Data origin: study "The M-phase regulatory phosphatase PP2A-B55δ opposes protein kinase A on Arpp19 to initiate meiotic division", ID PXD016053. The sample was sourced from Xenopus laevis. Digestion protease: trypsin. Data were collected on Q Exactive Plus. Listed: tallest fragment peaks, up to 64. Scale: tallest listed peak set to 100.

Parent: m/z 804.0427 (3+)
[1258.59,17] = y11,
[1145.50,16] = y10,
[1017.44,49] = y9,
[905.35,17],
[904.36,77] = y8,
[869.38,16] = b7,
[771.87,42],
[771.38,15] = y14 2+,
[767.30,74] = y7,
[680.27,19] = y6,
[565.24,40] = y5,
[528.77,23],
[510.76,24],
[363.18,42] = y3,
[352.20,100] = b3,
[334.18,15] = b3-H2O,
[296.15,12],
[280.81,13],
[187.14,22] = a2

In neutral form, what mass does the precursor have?
2409.106 Da, which is the difference m/z − 1.00728 multiplied by 3.

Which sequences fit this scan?
TLHWDTDPSVLQLHSDSDMGR
ID confidence: 99%

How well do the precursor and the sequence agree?
Theory gives m/z 804.0413; the error is then +1.8 ppm.